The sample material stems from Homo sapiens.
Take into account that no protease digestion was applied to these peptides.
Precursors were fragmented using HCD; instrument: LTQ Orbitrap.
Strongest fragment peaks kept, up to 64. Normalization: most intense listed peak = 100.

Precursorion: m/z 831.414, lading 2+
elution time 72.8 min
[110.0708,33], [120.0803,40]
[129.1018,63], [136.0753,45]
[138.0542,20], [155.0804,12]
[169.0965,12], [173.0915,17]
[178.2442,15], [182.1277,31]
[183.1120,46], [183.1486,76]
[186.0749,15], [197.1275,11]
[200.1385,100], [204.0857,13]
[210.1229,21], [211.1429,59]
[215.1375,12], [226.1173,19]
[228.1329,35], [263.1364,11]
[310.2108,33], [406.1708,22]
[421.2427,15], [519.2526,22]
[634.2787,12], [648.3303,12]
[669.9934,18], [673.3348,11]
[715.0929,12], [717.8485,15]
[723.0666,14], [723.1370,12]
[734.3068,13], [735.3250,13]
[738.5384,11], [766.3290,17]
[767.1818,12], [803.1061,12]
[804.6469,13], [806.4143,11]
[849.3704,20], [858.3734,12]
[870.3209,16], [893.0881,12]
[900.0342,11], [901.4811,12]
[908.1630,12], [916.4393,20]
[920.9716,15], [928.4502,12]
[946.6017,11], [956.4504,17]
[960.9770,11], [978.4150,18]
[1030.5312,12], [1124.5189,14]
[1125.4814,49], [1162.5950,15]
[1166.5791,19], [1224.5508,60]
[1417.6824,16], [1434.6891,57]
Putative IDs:
* QVPIVFENTDLHSY (high, 99%)
Modified residues: none | Monoisotopic mass: 1660.8097 Da | Explained intensity: 53% | Cleavages seen: 9 of 13 | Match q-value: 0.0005 | Source protein: Nidogen-1 (NID1, P14543) | Protein's organism: Homo sapiens | Neutral mass: 1660.813 Da | Residues the ladder does not order: Q1-V2, P3-I4, H12-Y14
Peak identities:
[110.0708,33] imm H, [120.0803,40] imm F
[129.1018,63] unassigned, [136.0753,45] imm Y
[138.0542,20] unassigned, [155.0804,12] unassigned
[169.0965,12] unassigned, [173.0915,17] unassigned
[178.2442,15] unassigned, [182.1277,31] unassigned
[183.1120,46] unassigned, [183.1486,76] int PI-CO
[186.0749,15] unassigned, [197.1275,11] int VP
[200.1385,100] a(2)+, [204.0857,13] unassigned
[210.1229,21] b(2)-H2O+, [211.1429,59] int PI
[215.1375,12] unassigned, [226.1173,19] unassigned
[228.1329,35] b(2)+, [263.1364,11] unassigned
[310.2108,33] int VPI, [406.1708,22] y(3)+
[421.2427,15] b(4)-NH3+, [519.2526,22] y(4)+
[634.2787,12] y(5)+, [648.3303,12] unassigned
[669.9934,18] unassigned, [673.3348,11] unassigned
[715.0929,12] unassigned, [717.8485,15] y(12)++
[723.0666,14] unassigned, [723.1370,12] unassigned
[734.3068,13] unassigned, [735.3250,13] y(6)+
[738.5384,11] unassigned, [766.3290,17] unassigned
[767.1818,12] unassigned, [803.1061,12] unassigned
[804.6469,13] unassigned, [806.4143,11] unassigned
[849.3704,20] y(7)+, [858.3734,12] unassigned
[870.3209,16] unassigned, [893.0881,12] unassigned
[900.0342,11] unassigned, [901.4811,12] unassigned
[908.1630,12] unassigned, [916.4393,20] unassigned
[920.9716,15] unassigned, [928.4502,12] unassigned
[946.6017,11] unassigned, [956.4504,17] unassigned
[960.9770,11] unassigned, [978.4150,18] y(8)+
[1030.5312,12] unassigned, [1124.5189,14] unassigned
[1125.4814,49] y(9)+, [1162.5950,15] unassigned
[1166.5791,19] unassigned, [1224.5508,60] y(10)+
[1417.6824,16] y(12)-NH3+, [1434.6891,57] y(12)+